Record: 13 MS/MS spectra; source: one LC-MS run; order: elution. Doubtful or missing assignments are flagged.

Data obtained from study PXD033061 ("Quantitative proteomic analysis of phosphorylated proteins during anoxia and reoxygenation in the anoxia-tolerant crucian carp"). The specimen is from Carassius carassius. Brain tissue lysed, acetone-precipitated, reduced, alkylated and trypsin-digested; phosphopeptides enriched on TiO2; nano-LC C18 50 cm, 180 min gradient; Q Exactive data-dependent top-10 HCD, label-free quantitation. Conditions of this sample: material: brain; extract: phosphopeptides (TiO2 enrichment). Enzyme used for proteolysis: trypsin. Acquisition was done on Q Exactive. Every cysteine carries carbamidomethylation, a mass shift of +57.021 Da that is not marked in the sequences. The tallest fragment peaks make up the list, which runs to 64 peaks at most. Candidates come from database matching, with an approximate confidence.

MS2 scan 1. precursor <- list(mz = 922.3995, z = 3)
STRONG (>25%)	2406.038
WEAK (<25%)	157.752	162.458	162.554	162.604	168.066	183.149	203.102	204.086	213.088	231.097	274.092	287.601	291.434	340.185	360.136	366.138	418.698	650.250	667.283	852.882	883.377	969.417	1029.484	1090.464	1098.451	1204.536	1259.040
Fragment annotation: [(1029.48, "y11"), (883.38, "y18++"), (969.42, "y20++ +GD"), (1098.45, "y22++ +EE"), (2406.04, "y24 +PI"), (231.10, "b2 +TE"), (360.14, "b3 +E"), (1259.04, "y25-H2O++"), (213.09, "b2-H2O"), (203.10, "a2"), (340.19, "int. EPI")]
Leading candidate: TEEPIEEGDQNNGAHN[+0.9840]GPAAQQGADSK (long shot); alternatively TEEPIEEGDQNN[+0.9840]GAHNGPAAQQGADSK (long shot)
Measured neutral mass: 2764.177 Da

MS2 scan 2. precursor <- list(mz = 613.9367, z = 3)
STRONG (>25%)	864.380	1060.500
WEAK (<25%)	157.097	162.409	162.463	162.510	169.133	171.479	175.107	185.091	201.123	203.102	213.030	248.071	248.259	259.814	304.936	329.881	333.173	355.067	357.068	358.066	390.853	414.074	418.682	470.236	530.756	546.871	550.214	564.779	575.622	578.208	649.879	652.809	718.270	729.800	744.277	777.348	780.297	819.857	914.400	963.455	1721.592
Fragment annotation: [(333.17, "y3 +GEK"), (470.24, "y4 +H"), (777.35, "y7 +GSY"), (864.38, "y8 +S"), (963.46, "y9 +V"), (1060.50, "y10 +P"), (530.76, "y10++"), (203.10, "b2 +TT"), (780.30, "b7"), (185.09, "b2-H2O"), (175.11, "a2"), (248.07, "int. SC")]
Leading candidate: TTSCGCLPVSGSYHGEK (very likely)
Precursor error: -2.4 ppm | Cleavages seen: 7 of 16 | Measured neutral mass: 1838.788 Da

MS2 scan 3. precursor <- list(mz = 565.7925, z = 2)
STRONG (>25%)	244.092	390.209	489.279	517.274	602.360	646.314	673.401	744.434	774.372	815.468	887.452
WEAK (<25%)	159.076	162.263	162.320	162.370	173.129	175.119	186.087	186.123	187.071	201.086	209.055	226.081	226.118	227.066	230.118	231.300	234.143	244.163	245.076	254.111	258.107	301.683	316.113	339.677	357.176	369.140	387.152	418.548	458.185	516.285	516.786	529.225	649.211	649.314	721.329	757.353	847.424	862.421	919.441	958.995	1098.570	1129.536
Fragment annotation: [(175.12, "y1 +R"), (390.21, "y3 +SQ"), (489.28, "y4 +V"), (602.36, "y5 +L"), (301.68, "y5++"), (673.40, "y6 +A"), (744.43, "y7 +A"), (815.47, "y8 +A"), (187.07, "b2 +AN[+0.9840]"), (316.11, "b3 +E"), (387.15, "b4 +A"), (458.19, "b5 +A"), (529.23, "b6 +A"), (369.14, "b4-H2O"), (159.08, "a2"), (201.09, "int. EA"), (227.07, "int. N[+0.9840]E-H2O"), (245.08, "int. N[+0.9840]E")]
Leading candidate: AN[+0.9840]EAAALVSQR (near certain)
Precursor error: -2.0 ppm | Cleavages seen: 8 of 10 | Measured neutral mass: 1129.570 Da

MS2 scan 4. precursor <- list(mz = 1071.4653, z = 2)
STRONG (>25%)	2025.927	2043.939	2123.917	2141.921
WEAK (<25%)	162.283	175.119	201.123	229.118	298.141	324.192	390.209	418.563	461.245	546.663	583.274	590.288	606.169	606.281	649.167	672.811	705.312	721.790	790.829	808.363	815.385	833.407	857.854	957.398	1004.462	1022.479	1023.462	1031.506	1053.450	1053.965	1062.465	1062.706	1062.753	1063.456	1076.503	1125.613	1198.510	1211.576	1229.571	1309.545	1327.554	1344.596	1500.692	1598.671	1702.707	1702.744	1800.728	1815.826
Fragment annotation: [(175.12, "y1 +R"), (390.21, "y3 +SQ"), (461.25, "y4 +A"), (590.29, "y5 +E"), (705.31, "y6 +D"), (833.41, "y7 +K"), (1031.51, "y9 +PT"), (1198.51, "y10 +S[+79.9663]"), (1327.55, "y11 +E"), (721.79, "y12++ +D"), (1598.67, "y14 +GV"), (1800.73, "y16 +SN[+0.9840]"), (957.40, "y17++ +I"), (229.12, "b2 +EV"), (815.39, "b8"), (1229.57, "y11-H3PO4"), (1344.60, "y12-H3PO4"), (672.81, "y12-H3PO4++"), (1500.69, "y14-H3PO4"), (790.83, "y14-H2O++"), (808.36, "y15-H3PO4++"), (1702.74, "y16-H3PO4"), (1815.83, "y17-H3PO4"), (324.19, "b3-H2O"), (583.27, "b6-H2O"), (201.12, "a2"), (1022.48, "p-H3PO4++"), (1062.47, "p-H2O++"), (2141.92, "p")]
Leading candidate: EVISN[+0.9840]GVDES[+79.9663]PTKDEASQR (very likely)
Precursor error: -0.0 ppm | Cleavages seen: 13 of 18 | Measured neutral mass: 2140.916 Da

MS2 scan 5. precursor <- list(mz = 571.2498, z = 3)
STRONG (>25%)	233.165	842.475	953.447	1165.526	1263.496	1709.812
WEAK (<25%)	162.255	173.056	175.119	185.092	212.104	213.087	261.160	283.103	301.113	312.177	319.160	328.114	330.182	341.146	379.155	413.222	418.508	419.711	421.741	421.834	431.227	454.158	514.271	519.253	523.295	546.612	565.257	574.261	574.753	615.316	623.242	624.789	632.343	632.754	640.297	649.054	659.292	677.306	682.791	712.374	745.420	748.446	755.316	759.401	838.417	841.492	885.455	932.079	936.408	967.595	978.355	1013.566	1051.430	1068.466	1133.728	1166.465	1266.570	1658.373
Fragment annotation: [(175.12, "y1 +R"), (312.18, "y2 +H"), (413.22, "y3 +T"), (514.27, "y4 +T"), (615.32, "y5 +T"), (712.37, "y6 +P"), (936.41, "y8 +GS[+79.9663]"), (1051.43, "y9 +N[+0.9840]"), (1166.47, "y10 +D"), (1263.50, "y11 +P"), (682.79, "y12++ +T"), (261.16, "b2 +LF"), (838.42, "y8-H3PO4"), (419.71, "y8-H3PO4++"), (953.45, "y9-H3PO4"), (1068.47, "y10-H3PO4"), (1165.53, "y11-H3PO4"), (623.24, "y11-H2O++"), (1266.57, "y12-H3PO4"), (677.31, "y13-H3PO4++"), (330.18, "b3-H2O"), (431.23, "b4-H2O"), (233.17, "a2"), (173.06, "int. N[+0.9840]G"), (185.09, "int. PD-CO"), (213.09, "int. PD"), (328.11, "int. PDN[+0.9840]")]
Leading candidate: LFSTPDN[+0.9840]GS[+79.9663]PTTTHR (very likely)
Precursor error: +1.5 ppm | Cleavages seen: 12 of 14 | Measured neutral mass: 1710.728 Da

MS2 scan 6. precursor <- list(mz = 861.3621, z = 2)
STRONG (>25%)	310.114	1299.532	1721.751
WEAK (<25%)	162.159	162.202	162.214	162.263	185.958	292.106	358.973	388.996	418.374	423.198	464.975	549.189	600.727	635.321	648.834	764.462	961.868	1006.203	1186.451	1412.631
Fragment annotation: [(1186.45, "y10"), (1299.53, "y11 +I"), (1412.63, "y12 +I"), (310.11, "b3 +DGH"), (423.20, "b4 +I"), (292.11, "b3-H2O")]
Leading candidate: DGHIINESTQNDDLE plus a sodium ion in place of a proton (+21.982 Da), site not determined (toss-up)
Measured neutral mass: 1720.710 Da

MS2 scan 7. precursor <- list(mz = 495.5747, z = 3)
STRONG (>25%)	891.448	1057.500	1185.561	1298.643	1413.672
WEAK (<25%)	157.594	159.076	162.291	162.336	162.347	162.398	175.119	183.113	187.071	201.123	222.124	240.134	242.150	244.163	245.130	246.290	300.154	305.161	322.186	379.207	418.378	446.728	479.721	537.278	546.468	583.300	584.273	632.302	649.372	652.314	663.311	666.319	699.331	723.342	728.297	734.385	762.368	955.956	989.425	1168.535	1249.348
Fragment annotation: no assignments
Leading candidate: unidentified
Measured neutral mass: 1483.702 Da

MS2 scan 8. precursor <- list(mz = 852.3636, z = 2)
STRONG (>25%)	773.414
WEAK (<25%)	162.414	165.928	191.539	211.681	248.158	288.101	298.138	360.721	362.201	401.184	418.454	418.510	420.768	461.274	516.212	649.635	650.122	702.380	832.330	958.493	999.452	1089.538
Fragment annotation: [(248.16, "y2 +TK"), (362.20, "y3 +N"), (461.27, "y4 +V"), (773.41, "y7 +PSQ"), (958.49, "y9 +GQ"), (1089.54, "y10 +M"), (288.10, "b3-H3PO4"), (401.18, "b4-H3PO4"), (516.21, "b5-H3PO4"), (832.33, "b8-H3PO4")]
Leading candidate: SMS[+79.9663]LDMGQPSQVNTK via the M+1 peak (toss-up); alternatively S[+79.9663]MSLDMGQPSQVNTK via the M+1 peak (toss-up)
Measured neutral mass: 1702.713 Da (M+1 peak)

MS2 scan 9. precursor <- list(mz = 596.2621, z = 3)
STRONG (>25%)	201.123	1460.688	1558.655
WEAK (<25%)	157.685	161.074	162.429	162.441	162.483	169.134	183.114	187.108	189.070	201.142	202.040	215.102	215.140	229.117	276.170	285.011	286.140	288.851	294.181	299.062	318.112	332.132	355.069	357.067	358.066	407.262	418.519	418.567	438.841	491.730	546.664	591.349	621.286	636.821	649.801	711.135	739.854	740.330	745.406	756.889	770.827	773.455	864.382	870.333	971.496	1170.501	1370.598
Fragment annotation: [(294.18, "y2 +FK"), (407.26, "y3 +L"), (591.35, "y5 +PS"), (491.73, "y8++ +SHS[+79.9663]"), (1170.50, "y10 +TS"), (621.29, "y11++ +A"), (1370.60, "y12 +E"), (1558.66, "y14 +GM"), (229.12, "b2 +DL"), (286.14, "b3 +G"), (276.17, "y2-H2O"), (740.33, "y6-H2O"), (971.50, "y9-H3PO4"), (636.82, "y12-H3PO4++"), (1460.69, "y14-H3PO4"), (770.83, "y14-H2O++"), (201.12, "a2"), (161.07, "int. GM-CO"), (189.07, "int. GM"), (318.11, "int. GME")]
Leading candidate: DLGMEATSSHS[+79.9663]PSLFK (likely); alternatively DLGMEATSS[+79.9663]HSPSLFK (long shot)
Measured neutral mass: 1785.764 Da

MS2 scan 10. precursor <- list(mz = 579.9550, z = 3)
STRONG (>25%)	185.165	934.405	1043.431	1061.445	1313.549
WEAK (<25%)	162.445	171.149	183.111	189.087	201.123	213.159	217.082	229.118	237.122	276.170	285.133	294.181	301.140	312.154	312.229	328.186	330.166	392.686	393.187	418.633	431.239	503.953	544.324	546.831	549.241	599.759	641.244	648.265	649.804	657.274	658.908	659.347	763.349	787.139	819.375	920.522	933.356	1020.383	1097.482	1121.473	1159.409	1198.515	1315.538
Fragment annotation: [(294.18, "y2 +FK"), (431.24, "y3 +H"), (544.32, "y4 +L"), (659.35, "y5 +D"), (819.38, "y6 +C"), (934.41, "y7 +N[+0.9840]"), (1097.48, "y8 +Y"), (549.24, "y8++"), (1198.52, "y9 +T"), (599.76, "y9++"), (1313.55, "y10 +D"), (657.27, "y10++"), (763.35, "y12++ +VI"), (213.16, "b2 +LV"), (312.23, "b3 +V"), (276.17, "y2-H2O"), (648.27, "y10-H2O++"), (185.17, "a2"), (189.09, "int. DT-CO"), (201.12, "int. ID-CO"), (217.08, "int. DT"), (229.12, "int. ID"), (285.13, "int. HF"), (312.15, "int. IDT-H2O"), (328.19, "int. VID"), (330.17, "int. IDT")]
Leading candidate: LVVIDTYN[+0.9840]CDLHFK (near certain)
Precursor error: -0.7 ppm | Cleavages seen: 11 of 13 | Measured neutral mass: 1736.843 Da

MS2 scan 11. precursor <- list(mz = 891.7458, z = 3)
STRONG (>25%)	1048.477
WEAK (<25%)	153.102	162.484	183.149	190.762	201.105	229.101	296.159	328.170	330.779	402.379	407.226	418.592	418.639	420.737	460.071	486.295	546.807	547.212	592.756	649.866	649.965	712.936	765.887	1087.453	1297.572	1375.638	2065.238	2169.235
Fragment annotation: [(1048.48, "y10"), (1375.64, "y13 +PMV"), (1087.45, "b9"), (592.76, "b10++ +P"), (1297.57, "b11 +I"), (201.11, "int. PM-CO"), (229.10, "int. PM"), (328.17, "int. PMV")]
Leading candidate: LTRES[+79.9663]GTDFPIPMVPGATDTETEK via the M+1 peak (long shot); alternatively LTRESGT[+79.9663]DFPIPMVPGATDTETEK via the M+1 peak (long shot); alternatively LT[+79.9663]RESGTDFPIPMVPGATDTETEK via the M+1 peak (long shot)
Measured neutral mass: 2672.216 Da (M+1 peak)

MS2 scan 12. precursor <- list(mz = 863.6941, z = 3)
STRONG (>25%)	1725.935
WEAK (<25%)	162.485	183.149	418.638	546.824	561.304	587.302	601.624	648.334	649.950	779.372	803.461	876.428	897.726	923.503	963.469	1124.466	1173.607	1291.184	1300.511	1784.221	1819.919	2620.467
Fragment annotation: [(561.30, "y5"), (648.33, "y6 +S"), (779.37, "y7 +M"), (876.43, "y8 +P"), (963.47, "y9 +S"), (1173.61, "y11 +PL"), (587.30, "y11++")]
Leading candidate: Y[+79.9663]AYYN[+0.9840]GCSSPTAPLSPMSPPGYK (very likely)
Precursor error: -1.4 ppm | Cleavages seen: 6 of 22 | Measured neutral mass: 2588.060 Da

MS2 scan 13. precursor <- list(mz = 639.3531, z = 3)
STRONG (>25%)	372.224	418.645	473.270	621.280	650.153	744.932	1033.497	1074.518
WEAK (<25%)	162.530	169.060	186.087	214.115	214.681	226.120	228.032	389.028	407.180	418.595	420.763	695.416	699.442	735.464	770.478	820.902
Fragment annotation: [(372.22, "y3 +PQK"), (473.27, "y4 +T"), (699.44, "y6 +IL"), (770.48, "y7 +A"), (695.42, "y12++"), (744.93, "y13++ +V"), (186.09, "b2 +GQ"), (1033.50, "b9"), (169.06, "b2-NH3"), (226.12, "int. PQ")]
Leading candidate: GQNQVIIEELAILTPQK with a sodium ion in place of a proton (+21.982 Da) (unlocalised) (very likely)
Measured neutral mass: 1915.037 Da